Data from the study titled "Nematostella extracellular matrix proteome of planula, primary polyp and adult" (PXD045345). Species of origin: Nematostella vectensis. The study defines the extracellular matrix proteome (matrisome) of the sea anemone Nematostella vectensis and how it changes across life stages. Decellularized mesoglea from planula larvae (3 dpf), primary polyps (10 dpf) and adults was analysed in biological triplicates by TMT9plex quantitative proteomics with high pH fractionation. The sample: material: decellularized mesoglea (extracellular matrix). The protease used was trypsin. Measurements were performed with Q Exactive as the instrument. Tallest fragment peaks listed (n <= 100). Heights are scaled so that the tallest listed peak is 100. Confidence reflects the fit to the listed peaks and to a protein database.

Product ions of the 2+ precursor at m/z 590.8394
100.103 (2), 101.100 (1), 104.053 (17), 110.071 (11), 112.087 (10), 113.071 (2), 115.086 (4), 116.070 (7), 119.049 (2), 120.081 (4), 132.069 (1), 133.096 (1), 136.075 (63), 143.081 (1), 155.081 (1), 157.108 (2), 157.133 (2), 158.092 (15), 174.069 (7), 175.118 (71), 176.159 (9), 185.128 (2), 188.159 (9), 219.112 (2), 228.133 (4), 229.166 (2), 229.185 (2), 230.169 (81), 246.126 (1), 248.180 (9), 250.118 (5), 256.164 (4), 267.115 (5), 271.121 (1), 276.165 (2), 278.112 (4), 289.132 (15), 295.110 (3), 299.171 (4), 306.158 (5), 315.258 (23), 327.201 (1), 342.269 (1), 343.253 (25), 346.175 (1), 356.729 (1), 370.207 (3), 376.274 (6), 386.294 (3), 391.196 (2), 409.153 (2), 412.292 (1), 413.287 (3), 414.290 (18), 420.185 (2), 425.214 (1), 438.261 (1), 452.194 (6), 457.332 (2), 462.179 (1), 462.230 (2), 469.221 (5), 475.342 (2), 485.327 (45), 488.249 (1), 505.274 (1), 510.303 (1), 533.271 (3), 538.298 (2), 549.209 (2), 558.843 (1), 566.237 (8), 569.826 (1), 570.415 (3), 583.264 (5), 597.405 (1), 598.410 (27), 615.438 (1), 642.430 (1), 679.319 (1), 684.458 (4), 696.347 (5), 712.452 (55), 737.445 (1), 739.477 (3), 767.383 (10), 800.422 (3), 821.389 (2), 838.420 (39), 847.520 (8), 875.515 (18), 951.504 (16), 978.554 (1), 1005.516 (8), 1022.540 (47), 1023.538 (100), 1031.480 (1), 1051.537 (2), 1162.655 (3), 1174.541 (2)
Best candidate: (+229.16)-IAAINYMR (high)
Modified residues: a TMT 6/10/11-plex tag on the N-terminus | Molecular formula: C50[13C]4H90N13[15N]O13S | Precursor mass error: +0.5 ppm | Backbone bonds with an ion: 7 of 7 | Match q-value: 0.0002 | From protein: non-specific serine/threonine protein kinase (NEMVEDRAFT_v1g135014, A7SW93) | Location: 240-247 | Organism: Nematostella vectensis | Measured neutral mass: 1179.664 Da
Labelled peaks: y1 175.118 | y2 306.158 | y3 469.221 | y4 583.264 | y5 696.347 | y6 767.383 | y7 838.420 | b1 343.253 | b2 414.290 | b3 485.327 | b4 598.410 | b5 712.452 | b6 875.515 | y1-H2O 157.108 | y1-NH3 158.092 | y2-NH3 289.132 | y3-NH3 452.194 | y4-NH3 566.237 | y5-NH3 679.319 | y7-NH3 821.389 | a1 315.258 | a2 386.294 | a3 457.332 | a4 570.415 | a5 684.458 | a6 847.520 | internal AA-CO 115.086 | internal AA 143.081 | internal AI-CO 157.133 | internal AI 185.128 | internal IN 228.133 | internal NY-CO 250.118 | internal AAI 256.164 | internal YM-CO 267.115 | internal NY 278.112 | internal YM 295.110 | internal AIN 299.171 | internal AAIN 370.207 | internal INY 391.196 | internal NYM 409.153 | internal AINY 462.230 | imm M 104.053 | imm R-NH3 112.087 | imm Y 136.075 | tag ion 230.169